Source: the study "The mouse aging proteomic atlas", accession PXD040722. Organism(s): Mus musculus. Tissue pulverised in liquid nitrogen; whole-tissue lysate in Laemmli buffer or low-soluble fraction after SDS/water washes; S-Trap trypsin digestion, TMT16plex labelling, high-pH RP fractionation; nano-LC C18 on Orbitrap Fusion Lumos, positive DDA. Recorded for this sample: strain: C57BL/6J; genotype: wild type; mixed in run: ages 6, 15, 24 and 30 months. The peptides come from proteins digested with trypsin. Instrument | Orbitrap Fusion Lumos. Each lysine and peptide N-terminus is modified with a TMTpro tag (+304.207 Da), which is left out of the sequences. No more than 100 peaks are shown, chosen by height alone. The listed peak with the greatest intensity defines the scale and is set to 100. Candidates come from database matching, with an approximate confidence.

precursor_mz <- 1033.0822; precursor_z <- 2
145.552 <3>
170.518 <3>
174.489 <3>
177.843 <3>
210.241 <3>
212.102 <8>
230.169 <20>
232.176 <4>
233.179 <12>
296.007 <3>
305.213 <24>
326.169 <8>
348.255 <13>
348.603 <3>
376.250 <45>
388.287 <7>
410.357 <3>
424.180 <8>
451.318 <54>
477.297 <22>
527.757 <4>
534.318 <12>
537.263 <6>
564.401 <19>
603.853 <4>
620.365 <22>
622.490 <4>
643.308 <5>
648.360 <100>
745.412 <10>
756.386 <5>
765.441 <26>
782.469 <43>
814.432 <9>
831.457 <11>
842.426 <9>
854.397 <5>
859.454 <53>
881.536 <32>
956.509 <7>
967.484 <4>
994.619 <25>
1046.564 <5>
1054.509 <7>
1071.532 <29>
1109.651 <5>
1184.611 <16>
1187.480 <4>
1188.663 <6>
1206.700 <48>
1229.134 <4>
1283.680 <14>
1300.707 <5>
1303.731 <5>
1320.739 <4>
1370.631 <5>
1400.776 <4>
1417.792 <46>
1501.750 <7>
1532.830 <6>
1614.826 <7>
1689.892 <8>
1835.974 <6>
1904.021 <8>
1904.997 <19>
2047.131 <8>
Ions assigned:
  451.318 y1
  564.401 y2
  782.469 y3
  881.536 y4
  994.619 y5
  1109.651 y6
  1206.700 y7
  603.853 y7^2
  1320.739 y8
  1417.792 y9
  1689.892 y12
  376.250 b1
  477.297 b2
  534.318 b3
  648.360 b4
  745.412 b5
  859.454 b6
  956.509 b7
  1071.532 b8
  1184.611 b9
  1283.680 b10
  1501.750 b11
  1614.826 b12
  765.441 y3-17
  1400.776 y9-17
  842.426 b6-17
  1054.509 b8-17
  348.255 a1
  620.365 a4
  831.457 a6
  212.102 int NP
  326.169 int PDI
  424.180 int PNPD
  537.263 int PNPDI
  643.308 int PDIVW[+31.9898]
  756.386 int PDIVW[+31.9898]L
  305.213 tag ion
Best match: ATGNPNPDIVW[+31.9898]LK
Estimated confidence: probable, 90%
Not ruled out: -
PTMs: dioxidation on W11
Molecular formula: C81[13C]14H151N19[15N]4O27
Calculated monoisotopic mass: 2064.1501 Da
Precursor error: -0.1 ppm
Protein match: Titin (Ttn, A2ASS6)
Position in protein: 1585-1597
Organism: Mus musculus
Observed mass: 2064.150 Da
Order not shown by the fragments: none